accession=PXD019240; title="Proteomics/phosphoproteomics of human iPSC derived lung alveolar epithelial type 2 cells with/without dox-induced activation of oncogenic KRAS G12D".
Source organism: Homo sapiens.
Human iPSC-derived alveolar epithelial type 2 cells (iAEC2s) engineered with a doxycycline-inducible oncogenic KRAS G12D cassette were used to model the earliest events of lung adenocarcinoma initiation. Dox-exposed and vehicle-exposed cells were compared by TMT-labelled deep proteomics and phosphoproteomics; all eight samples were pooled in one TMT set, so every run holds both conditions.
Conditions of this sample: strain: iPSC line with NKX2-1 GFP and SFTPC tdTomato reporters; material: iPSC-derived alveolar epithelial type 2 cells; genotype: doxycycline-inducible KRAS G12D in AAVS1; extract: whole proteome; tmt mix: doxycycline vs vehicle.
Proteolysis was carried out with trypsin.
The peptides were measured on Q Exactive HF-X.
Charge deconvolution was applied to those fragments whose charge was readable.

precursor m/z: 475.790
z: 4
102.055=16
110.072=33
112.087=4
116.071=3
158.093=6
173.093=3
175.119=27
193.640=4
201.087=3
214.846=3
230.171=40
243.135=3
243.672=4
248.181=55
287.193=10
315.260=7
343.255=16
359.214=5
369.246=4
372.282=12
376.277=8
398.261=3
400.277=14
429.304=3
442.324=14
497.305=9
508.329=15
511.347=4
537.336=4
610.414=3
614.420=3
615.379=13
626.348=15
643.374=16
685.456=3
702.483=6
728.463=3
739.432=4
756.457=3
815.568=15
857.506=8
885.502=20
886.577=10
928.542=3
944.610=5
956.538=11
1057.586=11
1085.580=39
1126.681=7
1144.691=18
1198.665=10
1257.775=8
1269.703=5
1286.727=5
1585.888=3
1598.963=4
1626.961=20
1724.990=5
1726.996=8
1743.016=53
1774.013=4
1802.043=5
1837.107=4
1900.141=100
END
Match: (+229.16)-RQELEAELAK(+229.16)VR
Estimated confidence: confident, 99%
Molecular formula: C77[13C]8H148N22[15N]2O24; Monoisotopic mass: 1899.1307 Da; Explained intensity: 60%; Bonds covered: 10 of 11; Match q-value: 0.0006; Measured neutral mass: 1899.131 Da
Explained peaks:
1900.141 prec
230.171 cleaved tag
1085.580 b7
175.119 y1
885.502 b5
1626.961 b10
1144.691 y8
643.374 b3
102.055 imm E
815.568 y5
508.329 y7(2+)
626.348 b3-NH3
615.379 a3
956.538 b6
1057.586 a7
1198.665 b8
497.305 b2-NH3
1257.775 y9
857.506 a5
1126.681 y8-H2O
158.093 y1-NH3
702.483 y4
944.610 y6
1269.703 b9
193.640 b1(2+)
112.087 imm R-NH3
1598.963 a10
739.432 b4-NH3
756.457 b4
928.542 a6
728.463 a4
685.456 y4-NH3
614.420 y3-NH3